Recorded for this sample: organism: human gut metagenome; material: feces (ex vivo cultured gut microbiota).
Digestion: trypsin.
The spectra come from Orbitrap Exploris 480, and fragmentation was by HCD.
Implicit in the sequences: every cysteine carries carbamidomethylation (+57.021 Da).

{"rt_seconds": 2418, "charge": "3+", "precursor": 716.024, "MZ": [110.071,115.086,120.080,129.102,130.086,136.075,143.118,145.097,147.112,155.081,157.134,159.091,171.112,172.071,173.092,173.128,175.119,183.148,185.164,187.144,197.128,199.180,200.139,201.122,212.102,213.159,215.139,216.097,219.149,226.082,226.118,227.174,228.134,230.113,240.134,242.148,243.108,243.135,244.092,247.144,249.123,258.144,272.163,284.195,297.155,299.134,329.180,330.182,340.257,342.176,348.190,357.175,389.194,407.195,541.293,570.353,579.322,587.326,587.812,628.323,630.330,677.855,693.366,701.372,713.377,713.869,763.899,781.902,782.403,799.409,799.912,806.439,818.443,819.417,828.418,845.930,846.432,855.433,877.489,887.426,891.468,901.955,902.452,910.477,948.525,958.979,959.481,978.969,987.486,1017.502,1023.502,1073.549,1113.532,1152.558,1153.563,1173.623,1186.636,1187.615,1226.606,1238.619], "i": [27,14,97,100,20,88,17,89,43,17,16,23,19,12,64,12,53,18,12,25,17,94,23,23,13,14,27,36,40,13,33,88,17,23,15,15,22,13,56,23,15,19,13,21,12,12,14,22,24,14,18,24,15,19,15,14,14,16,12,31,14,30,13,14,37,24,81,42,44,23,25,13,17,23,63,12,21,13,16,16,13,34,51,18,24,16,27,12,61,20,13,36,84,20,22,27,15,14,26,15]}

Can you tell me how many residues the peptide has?
19 residues.

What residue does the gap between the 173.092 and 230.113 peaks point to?
That is a gap of 57.021, so it matches glycine (G) (residue mass 57.021).

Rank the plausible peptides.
{"TAGNFETAVSSPYLETFRR": 0.99}

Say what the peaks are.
{"y1": 175.119, "y8^2": 541.293, "y10^2": 628.323, "y11^2": 677.855, "y12^2": 713.377, "y13^2": 763.899, "y14^2": 828.418, "y15^2": 901.955, "y16^2": 958.979, "y17^2": 987.486, "b2": 173.092, "b3": 230.113, "y10-NH3": 1238.619, "y14-H2O^2": 819.417, "y17-NH3^2": 978.969, "b2-H2O": 155.081, "b3-H2O": 212.102, "a2": 145.097, "int(AVS-H2O)": 240.134, "int(AGN)": 243.108, "int(AVS)": 258.144, "F immonium": 120.080, "Y immonium": 136.075, "y15^2+i": 902.452, "y16^2+i": 959.481}

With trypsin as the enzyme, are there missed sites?
1, located after R18.

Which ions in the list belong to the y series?
y1, y8, y10, y11, y12, y13, y14, y15, y16 and y17.